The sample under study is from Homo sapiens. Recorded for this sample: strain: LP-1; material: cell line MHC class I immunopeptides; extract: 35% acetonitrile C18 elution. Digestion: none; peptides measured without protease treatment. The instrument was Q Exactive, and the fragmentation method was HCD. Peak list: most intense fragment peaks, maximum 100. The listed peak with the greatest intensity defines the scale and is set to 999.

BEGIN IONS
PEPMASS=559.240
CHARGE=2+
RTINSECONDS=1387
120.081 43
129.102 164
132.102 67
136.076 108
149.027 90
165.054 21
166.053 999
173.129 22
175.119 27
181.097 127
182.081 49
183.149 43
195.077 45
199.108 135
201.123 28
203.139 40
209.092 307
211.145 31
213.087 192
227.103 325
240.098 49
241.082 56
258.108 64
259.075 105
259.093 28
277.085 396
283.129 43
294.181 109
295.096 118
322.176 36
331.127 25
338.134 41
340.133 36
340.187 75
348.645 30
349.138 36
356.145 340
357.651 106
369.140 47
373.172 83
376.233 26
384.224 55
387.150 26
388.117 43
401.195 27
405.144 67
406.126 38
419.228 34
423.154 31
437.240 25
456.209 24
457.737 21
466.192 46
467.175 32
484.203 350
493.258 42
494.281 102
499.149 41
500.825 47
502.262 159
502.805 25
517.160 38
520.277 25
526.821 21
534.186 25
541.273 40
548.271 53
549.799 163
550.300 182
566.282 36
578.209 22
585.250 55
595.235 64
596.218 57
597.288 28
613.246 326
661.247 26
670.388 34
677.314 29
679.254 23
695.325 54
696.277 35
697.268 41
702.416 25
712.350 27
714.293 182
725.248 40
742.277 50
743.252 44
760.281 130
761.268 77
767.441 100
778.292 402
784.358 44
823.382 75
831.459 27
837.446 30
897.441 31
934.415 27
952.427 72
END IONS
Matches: {"EPIPEEQEM(ox)": 0.99}
PTMs: oxidation on M9; Molecular formula: C46H72N10O20S; Theoretical neutral mass: 1116.4645 Da; Protein: GRB10-interacting GYF protein 2 (GIGYF2, Q6Y7W6); Location: 315-323; Taxon: Homo sapiens; Order not fixed by the main ion series: E1-P2
Explained peaks: 166.053 -> y1, 183.149 -> int(PI-CO), 199.108 -> a2, 209.092 -> b2-H2O, 211.145 -> int(PI), 227.103 -> b2, 240.098 -> int(EQ-H2O), 241.082 -> int(EE-H2O), 258.108 -> int(EQ), 259.093 -> int(EE), 277.085 -> y2-H2O, 295.096 -> y2, 322.176 -> b3-H2O, 338.134 -> int(PEE-H2O), 340.187 -> b3, 356.145 -> int(PEE), 369.140 -> int(EEQ-H2O), 387.150 -> int(EEQ), 405.144 -> y3-H2O, 406.126 -> y3-NH3, 419.228 -> b4-H2O, 423.154 -> y3, 437.240 -> b4, 484.203 -> int(PEEQ), 534.186 -> y4-H2O, 548.271 -> b5-H2O, 566.282 -> b5, 613.246 -> int(PEEQE), 677.314 -> b6-H2O, 695.325 -> b6, 714.293 -> y6-CH4SO, 760.281 -> y6-H2O, 761.268 -> y6-NH3, 778.292 -> y6, 823.382 -> b7, 934.415 -> b8-H2O, 952.427 -> b8